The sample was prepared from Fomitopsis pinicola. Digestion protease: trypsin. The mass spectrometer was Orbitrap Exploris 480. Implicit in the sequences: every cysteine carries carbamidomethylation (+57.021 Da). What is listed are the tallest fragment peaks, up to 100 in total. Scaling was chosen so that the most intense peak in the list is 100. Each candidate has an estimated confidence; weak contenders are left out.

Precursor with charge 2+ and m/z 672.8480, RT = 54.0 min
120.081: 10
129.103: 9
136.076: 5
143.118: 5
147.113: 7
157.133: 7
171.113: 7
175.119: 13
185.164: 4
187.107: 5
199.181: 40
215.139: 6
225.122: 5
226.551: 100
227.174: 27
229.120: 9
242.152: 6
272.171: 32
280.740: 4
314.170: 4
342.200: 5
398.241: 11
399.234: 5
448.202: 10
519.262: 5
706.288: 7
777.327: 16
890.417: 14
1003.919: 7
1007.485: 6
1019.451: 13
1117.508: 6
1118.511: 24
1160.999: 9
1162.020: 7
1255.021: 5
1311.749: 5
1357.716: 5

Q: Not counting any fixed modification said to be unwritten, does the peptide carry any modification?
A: No, none to report.

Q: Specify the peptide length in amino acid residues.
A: Its length is 12 residues.

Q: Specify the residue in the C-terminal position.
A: Lysine, K.

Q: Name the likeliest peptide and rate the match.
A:
  LIVEIAEEGEDK: 99%

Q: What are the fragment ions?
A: y1 = 147.113, y4 = 448.202, y6 = 706.288, y7 = 777.327, y8 = 890.417, y9 = 1019.451, y10 = 1118.511, b2 = 227.174, y1-18 = 129.103, a2 = 199.181, int EIA = 314.170, int IVE = 342.200